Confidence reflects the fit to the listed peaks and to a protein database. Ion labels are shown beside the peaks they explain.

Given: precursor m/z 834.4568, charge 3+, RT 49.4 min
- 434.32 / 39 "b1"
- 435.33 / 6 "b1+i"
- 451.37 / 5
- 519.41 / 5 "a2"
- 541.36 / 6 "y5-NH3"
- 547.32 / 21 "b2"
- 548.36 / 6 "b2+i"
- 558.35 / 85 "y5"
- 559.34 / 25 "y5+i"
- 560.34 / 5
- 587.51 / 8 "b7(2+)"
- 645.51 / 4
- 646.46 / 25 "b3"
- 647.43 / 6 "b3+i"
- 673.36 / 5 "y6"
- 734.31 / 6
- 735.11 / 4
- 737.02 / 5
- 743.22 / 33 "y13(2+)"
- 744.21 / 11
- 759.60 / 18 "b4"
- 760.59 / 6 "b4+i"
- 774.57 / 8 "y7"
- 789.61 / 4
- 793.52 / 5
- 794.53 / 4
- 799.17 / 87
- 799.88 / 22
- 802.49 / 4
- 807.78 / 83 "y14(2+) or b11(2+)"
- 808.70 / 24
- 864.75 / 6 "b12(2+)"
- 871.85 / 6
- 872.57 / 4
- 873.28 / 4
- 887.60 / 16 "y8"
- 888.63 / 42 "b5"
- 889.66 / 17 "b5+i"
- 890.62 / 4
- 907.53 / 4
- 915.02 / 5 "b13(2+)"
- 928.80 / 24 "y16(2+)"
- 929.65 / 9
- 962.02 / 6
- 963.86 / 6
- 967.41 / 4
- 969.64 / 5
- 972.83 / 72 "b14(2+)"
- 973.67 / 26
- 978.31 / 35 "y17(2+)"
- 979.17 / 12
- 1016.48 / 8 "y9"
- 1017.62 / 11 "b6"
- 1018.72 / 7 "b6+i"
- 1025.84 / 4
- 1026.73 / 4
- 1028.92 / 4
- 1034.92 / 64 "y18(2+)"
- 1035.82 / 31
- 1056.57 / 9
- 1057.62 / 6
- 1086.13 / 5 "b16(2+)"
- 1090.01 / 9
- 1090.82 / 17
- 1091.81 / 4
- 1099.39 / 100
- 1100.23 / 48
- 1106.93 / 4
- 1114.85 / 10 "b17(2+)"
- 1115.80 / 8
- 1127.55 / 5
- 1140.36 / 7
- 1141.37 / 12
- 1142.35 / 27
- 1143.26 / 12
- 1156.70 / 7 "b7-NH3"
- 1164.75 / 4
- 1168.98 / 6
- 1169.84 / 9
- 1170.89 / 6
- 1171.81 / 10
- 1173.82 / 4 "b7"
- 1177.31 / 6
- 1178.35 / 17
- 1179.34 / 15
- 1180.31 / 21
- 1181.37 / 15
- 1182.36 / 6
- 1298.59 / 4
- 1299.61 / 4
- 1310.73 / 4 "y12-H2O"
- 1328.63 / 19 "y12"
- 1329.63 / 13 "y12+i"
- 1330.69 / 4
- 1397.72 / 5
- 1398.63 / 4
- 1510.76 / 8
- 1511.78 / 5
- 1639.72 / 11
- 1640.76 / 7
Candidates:
  (+304.21)-EIVIEERPSQELTDLNGVR, very high
Backbone bonds with an ion: 14 of 18
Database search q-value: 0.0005
Measured neutral mass: 2500.349 Da
Stretches of unproven order: P8-Q10, L15-N16, V18-R19

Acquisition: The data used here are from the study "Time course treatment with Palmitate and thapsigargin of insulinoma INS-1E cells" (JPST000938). The sample derives from Rattus rattus. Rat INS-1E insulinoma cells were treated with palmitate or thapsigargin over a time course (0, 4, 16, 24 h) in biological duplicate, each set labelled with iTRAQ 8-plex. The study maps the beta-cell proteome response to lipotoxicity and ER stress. Sample details: material: INS-1E insulinoma cells; strain: INS-1E. Proteins were subjected to digestion with trypsin. Instrument: LTQ Orbitrap Velos, CID. The fragment scans are low resolution (about ±0.5 m/z).